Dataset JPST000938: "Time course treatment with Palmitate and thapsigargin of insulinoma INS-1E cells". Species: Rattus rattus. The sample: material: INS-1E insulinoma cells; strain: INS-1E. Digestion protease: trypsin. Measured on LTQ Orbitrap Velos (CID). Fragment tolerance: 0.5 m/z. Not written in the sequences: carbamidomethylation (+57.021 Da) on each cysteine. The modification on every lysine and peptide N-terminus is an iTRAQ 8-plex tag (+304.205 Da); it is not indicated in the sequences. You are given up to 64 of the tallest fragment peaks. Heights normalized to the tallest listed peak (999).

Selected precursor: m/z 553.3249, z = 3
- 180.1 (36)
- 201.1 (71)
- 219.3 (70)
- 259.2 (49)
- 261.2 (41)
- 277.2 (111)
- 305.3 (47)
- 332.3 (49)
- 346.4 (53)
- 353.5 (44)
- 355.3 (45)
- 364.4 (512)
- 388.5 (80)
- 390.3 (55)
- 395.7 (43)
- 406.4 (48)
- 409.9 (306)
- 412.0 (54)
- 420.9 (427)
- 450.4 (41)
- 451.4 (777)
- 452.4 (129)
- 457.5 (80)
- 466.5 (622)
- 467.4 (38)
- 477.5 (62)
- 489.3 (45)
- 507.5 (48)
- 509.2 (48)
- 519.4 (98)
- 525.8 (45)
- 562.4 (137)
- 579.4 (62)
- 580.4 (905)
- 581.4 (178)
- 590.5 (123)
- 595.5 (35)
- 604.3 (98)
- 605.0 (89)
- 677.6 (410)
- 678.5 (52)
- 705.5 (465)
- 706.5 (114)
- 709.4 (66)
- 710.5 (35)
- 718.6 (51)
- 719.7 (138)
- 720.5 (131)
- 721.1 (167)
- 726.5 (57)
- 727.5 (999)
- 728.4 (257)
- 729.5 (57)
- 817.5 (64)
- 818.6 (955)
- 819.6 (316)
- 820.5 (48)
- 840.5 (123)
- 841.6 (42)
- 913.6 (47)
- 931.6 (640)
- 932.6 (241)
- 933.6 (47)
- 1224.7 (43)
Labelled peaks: 451.4 (y1+ +K); 580.4 (y2+ +E); 727.5 (y3+ +M[Oxidation]); 364.4 (y3++); 840.5 (y4+ +I); 420.9 (y4++); 477.5 (y5++ +I); 406.4 (b1+ +T); 519.4 (b2+ +L); 590.5 (b3+ +A); 705.5 (b4+ +D); 353.5 (b4++); 818.6 (b5+ +I); 409.9 (b5++); 931.6 (b6+ +I); 466.5 (b6++); 604.3 (b8++ +M[Oxidation]E); 709.4 (y3-H2O+); 913.6 (b6-H2O+); 457.5 (b6-H2O++); 595.5 (b8-H2O++); 562.4 (a3+ or y2-H2O+); 452.4 (y1+ isotope); 581.4 (y2+ isotope); 706.5 (b4+ isotope); 728.4 (y3+ isotope); 819.6 (b5+ isotope); 841.6 (y4+ isotope); 932.6 (b6+ isotope)
Sequence: TLADIIM[Oxidation]EK
Estimated probability: 0.99
PTMs: oxidation on M7 | Precursor error: -3.2 ppm | Intensity explained: 78% | Cleavages seen: 8 of 8 | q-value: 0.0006 | Protein: Bystin (Bysl, Q80WL2) | Position in protein: 145-153 | Measured neutral mass: 1656.953 Da | Order not fixed by the main ion series: none